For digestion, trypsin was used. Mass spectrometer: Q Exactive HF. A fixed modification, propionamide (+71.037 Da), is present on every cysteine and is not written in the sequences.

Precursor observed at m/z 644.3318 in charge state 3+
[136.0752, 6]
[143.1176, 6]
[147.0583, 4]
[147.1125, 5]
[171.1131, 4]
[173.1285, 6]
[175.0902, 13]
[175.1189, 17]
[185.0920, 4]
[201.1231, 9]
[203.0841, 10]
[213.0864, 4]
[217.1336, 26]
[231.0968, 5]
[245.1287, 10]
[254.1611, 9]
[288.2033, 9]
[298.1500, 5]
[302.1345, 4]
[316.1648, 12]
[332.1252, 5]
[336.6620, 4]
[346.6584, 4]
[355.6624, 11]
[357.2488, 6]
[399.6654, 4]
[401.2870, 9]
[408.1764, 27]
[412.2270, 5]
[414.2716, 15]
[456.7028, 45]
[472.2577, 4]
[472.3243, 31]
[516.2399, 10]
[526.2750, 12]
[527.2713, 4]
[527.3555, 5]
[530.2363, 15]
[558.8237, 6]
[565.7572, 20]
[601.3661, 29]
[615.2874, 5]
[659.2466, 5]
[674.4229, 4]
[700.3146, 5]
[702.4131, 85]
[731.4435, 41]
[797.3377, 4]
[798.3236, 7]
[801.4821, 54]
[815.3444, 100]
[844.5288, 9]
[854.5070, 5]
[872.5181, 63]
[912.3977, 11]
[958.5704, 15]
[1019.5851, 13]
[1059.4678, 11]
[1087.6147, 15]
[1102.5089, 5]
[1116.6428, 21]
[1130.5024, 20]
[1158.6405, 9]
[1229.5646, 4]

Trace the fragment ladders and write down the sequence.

Precursor m/z 644.3318 at 3+ works out to 1929.974 Da neutral mass.

y ions: C-terminus first, starting mass water plus a proton (19.018):
y1 175.1189: +156.1011 = R
y2 288.2033: +113.0844 = L/I
y3 401.2870: +113.0837 = L/I
y4 472.3243: +71.0373 = A
y5 601.3661: +129.0418 = E
y6 702.4131: +101.0470 = T
y7 801.4821: +99.0690 = V
y8 872.5181: +71.0360 = A
y9 1019.5851: +147.0670 = F
y10 1116.6428: +97.0577 = P
Spacing between the final y ion and MH+: 814.34 = unidentified residues

b series, read from the N-terminus, starting from a proton (1.007):
b2 254.1611: +253.1538 = a gap (could be P + R, in either order)
b4 412.2270: +158.0659 = a gap (could be A + S, or G + T, in either order)
b5 526.2750: +114.0480 = N
b6 700.3146: +174.0396 = C(+71.04)
b7 815.3444: +115.0298 = D
b8 912.3977: +97.0533 = P
b9 1059.4678: +147.0701 = F
b10 1130.5024: +71.0346 = A
b11 1229.5646: +99.0622 = V

Together the steps give <253.1538><158.0659>NCDPFAVTEALLR, with each open stretch written as its mass. Leu and Ile weigh the same, so both are written L.

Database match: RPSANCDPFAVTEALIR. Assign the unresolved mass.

The gap of 253.1538 is RP, calculated 253.154.
The gap of 158.0659 is SA, calculated 158.069.
Peptide mass: 1929.973 Da (calculated).

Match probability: 0.99
Explained peaks: y1 = 175.12 | y2 = 288.20 | y3 = 401.29 | y4 = 472.32 | y5 = 601.37 | y6 = 702.41 | y7 = 801.48 | y8 = 872.52 | y9 = 1019.59 | y10 = 1116.64 | y10++ = 558.82 | b2 = 254.16 | b4 = 412.23 | b5 = 526.28 | b6 = 700.31 | b7 = 815.34 | b7++ = 408.18 | b8 = 912.40 | b8++ = 456.70 | b9 = 1059.47 | b9++ = 530.24 | b10 = 1130.50 | b10++ = 565.76 | b11 = 1229.56 | b11++ = 615.29 | y8-H2O = 854.51 | b7-H2O = 797.34 | b7-NH3 = 798.32 | b7-NH3++ = 399.67 | a10 = 1102.51 | int(AV-CO) = 143.12 | int(AV) = 171.11 | int(VT-CO) = 173.13 | int(PS) = 185.09 | int(VT) = 201.12 | int(DP) = 213.09 | int(PF-CO) = 217.13 | int(TE) = 231.10 | int(PF) = 245.13 | int(TEA) = 302.13 | int(PFA) = 316.16 | int(PSANCD) = 659.25